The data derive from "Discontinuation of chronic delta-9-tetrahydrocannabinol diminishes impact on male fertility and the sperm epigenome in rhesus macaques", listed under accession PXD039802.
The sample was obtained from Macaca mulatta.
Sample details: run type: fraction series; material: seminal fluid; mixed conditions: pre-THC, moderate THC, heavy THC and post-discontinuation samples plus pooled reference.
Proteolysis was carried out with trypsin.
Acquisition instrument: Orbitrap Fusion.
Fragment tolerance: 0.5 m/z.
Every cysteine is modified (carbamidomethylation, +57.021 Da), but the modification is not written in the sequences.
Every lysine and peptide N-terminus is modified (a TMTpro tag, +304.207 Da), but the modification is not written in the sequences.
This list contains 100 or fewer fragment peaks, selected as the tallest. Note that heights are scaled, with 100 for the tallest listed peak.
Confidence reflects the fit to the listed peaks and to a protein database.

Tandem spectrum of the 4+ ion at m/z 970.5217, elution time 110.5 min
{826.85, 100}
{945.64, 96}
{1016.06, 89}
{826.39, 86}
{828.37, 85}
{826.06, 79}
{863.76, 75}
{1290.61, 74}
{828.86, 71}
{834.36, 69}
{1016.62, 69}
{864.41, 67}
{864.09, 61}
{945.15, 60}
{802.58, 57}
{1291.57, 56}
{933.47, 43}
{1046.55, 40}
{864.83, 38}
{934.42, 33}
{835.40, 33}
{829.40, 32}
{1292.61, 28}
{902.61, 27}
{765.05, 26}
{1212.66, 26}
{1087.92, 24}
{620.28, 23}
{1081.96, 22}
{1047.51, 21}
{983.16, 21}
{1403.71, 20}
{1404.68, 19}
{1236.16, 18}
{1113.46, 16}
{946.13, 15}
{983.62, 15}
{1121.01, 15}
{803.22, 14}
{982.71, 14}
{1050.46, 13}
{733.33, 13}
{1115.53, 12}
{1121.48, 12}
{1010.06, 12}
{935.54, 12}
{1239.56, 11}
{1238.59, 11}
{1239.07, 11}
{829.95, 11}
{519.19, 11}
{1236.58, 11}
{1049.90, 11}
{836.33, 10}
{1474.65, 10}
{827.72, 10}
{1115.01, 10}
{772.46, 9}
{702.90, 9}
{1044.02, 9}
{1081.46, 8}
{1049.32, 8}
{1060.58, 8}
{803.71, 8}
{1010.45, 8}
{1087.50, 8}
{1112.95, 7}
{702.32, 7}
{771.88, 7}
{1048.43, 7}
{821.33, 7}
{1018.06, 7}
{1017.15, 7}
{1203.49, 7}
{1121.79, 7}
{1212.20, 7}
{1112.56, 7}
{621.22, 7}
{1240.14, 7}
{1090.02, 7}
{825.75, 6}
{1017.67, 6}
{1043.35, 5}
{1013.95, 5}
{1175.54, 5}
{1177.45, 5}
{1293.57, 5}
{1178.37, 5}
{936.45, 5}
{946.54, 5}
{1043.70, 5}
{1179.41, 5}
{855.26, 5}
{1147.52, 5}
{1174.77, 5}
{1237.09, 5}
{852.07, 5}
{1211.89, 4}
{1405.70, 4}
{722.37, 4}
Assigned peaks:
826.39	b20(3+)
828.37	b12(2+)
1290.61	y11
834.36	y7
864.09	b21(3+)
945.15	b23(3+)
802.58	b19(3+)
1291.57	y11+i
933.47	y8
1046.55	y9
934.42	y8+i
835.40	y7+i
620.28	y5
1081.96	b17(2+)
1403.71	y12
1404.68	y12+i
733.33	y6
1238.59	b20(2+)
519.19	y4
1474.65	y13
702.32	y12(2+)
771.88	b11(2+)
1112.56	y20(2+)
621.22	y5+i
Suggested sequence: SGNTFRPEVHLLPPPSEELALN[Deamidated]ELVTLTCLAR - fairly high
Modifications: deamidation on N22
Calculated monoisotopic mass: 3878.0573 Da
Precursor mass error: +0.1 ppm
Matched intensity: 38%
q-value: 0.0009
Neutral mass: 3878.058 Da